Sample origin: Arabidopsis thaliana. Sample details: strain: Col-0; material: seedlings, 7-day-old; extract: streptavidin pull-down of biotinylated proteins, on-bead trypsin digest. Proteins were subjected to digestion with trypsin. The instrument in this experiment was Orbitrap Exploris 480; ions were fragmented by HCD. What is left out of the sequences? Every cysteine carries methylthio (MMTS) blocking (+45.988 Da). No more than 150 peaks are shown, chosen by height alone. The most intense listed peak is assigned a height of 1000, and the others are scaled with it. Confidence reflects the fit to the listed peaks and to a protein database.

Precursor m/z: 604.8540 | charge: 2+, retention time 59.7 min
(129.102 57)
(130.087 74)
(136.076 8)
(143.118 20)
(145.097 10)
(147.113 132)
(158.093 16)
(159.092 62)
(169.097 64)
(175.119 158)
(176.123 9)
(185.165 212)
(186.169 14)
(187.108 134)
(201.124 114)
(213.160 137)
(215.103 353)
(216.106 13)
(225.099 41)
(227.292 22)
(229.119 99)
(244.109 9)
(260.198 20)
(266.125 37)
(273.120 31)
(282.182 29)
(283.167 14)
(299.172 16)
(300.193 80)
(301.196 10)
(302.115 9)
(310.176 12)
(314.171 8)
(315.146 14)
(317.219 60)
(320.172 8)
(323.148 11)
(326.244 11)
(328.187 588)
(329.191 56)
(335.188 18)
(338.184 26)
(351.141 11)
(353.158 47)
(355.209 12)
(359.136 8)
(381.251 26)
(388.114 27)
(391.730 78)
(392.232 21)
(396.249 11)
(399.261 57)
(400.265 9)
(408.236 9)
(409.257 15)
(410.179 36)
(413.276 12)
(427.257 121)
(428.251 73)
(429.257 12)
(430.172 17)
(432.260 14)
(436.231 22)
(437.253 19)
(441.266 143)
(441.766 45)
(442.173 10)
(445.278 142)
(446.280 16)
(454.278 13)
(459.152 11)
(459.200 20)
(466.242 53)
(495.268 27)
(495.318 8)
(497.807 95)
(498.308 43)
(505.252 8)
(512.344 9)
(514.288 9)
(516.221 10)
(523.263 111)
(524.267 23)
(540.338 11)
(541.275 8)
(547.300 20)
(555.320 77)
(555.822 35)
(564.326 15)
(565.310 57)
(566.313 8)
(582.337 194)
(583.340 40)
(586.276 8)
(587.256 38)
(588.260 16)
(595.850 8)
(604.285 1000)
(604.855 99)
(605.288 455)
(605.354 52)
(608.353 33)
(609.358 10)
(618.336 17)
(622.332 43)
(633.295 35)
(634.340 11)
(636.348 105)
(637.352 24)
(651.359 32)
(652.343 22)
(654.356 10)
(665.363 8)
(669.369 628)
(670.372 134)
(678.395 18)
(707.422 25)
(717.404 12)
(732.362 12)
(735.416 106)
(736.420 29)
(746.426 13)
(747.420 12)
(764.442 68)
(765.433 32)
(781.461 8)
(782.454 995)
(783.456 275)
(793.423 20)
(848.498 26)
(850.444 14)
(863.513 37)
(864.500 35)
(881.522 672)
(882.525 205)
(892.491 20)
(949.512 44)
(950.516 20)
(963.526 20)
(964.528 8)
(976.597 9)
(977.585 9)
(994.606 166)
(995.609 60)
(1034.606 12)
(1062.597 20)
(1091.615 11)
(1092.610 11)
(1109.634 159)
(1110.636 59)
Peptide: VDIVLSHQGIK
Conf.: almost certain
Modified residues: none
Formula: C54H93N15O16
Theoretical neutral mass: 1207.6925 Da
Precursor mass error: +0.8 ppm
Explained intensity: 71%
Bonds covered: 10 of 10
Neutral mass: 1207.693 Da
Order not shown by the fragments: none
Fragment matches: y1 at 147.11, y2 at 260.20, y3 at 317.22, y4 at 445.28, y5 at 582.34, y6 at 669.37, y6++ at 335.19, y7 at 782.45, y7++ at 391.73, y8 at 881.52, y8++ at 441.27, y9 at 994.61, y9++ at 497.81, y10 at 1109.63, y10++ at 555.32, b2 at 215.10, b3 at 328.19, b4 at 427.26, b5 at 540.34, b8 at 892.49, b9 at 949.51, b10 at 1062.60, y1-H2O at 129.10, y1-NH3 at 130.09, y4-NH3 at 428.25, y5-NH3 at 565.31, y6-H2O at 651.36, y6-NH3 at 652.34, y7-NH3 at 765.43, y8-H2O at 863.51, y8-NH3 at 864.50, y8-H2O++ at 432.26, y9-H2O at 976.60, y9-NH3 at 977.59, y10-H2O at 1091.62, y10-NH3 at 1092.61, b3-H2O at 310.18, b7-H2O at 746.43, a2 at 187.11, a3 at 300.19, a4 at 399.26, a5 at 512.34, a10 at 1034.61, precursor-H2O++ at 595.85, precursor++ at 604.86, internal IV-CO at 185.17, internal LS at 201.12, internal IV at 213.16, internal SH at 225.10, internal DI at 229.12, internal HQ at 266.13, internal QGI at 299.17, internal LSH-H2O at 320.17, internal HQG at 323.15, internal IVL at 326.24, internal LSH at 338.18, internal SHQ at 353.16, internal SHQG at 410.18, internal IVLS at 413.28, internal HQGI at 436.23, internal VLSH at 437.25, internal LSHQ at 466.24, internal IV-CO isotope at 186.17, b2 isotope at 216.11, a3 isotope at 301.20, b3 isotope at 329.19, y7++ isotope at 392.23, a4 isotope at 400.27, y4-NH3 isotope at 429.26, y8++ isotope at 441.77, y4 isotope at 446.28, y9++ isotope at 498.31, y10++ isotope at 555.82, y5-NH3 isotope at 566.31, y5 isotope at 583.34, precursor++ isotope at 605.35, y6 isotope at 670.37, y7 isotope at 783.46, y8 isotope at 882.53, b9 isotope at 950.52, y9 isotope at 995.61, y10 isotope at 1110.64